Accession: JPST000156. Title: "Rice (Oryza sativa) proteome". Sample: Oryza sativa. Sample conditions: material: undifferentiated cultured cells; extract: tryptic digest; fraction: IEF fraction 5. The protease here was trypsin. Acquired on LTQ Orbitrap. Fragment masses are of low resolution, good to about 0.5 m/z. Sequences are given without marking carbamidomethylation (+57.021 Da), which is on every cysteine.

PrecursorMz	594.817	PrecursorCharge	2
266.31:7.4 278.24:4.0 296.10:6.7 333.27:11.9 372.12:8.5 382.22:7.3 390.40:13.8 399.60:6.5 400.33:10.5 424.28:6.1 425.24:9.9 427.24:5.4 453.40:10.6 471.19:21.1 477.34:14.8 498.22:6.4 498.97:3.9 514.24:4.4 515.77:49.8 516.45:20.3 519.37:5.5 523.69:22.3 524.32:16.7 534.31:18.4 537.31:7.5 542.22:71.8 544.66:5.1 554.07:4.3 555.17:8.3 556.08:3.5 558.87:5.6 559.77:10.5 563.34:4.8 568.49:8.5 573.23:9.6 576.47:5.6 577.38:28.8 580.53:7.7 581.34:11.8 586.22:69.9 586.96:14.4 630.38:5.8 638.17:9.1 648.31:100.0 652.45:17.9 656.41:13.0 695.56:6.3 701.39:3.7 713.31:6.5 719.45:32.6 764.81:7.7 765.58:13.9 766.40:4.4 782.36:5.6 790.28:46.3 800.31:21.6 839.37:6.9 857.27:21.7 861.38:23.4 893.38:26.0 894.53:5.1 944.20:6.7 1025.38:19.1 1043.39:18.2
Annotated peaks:
b3-18	278.24
b3	296.10
b6^2+	333.27
b4	424.28
y3	425.24
y8^2+	515.77
b5-18	519.37
y4	524.32
b5	537.31
parent-18^2+	586.22
b6-17	648.31
y5	652.45
y6	765.58
y6 isotope	766.40
y7	893.38
y7 isotope	894.53
Call: TGHQLQVYSR
Probability correct: 99%
Formula: C51H81N17O16
Cleavages seen: 6 of 9
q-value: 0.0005
Observed mass: 1187.619 Da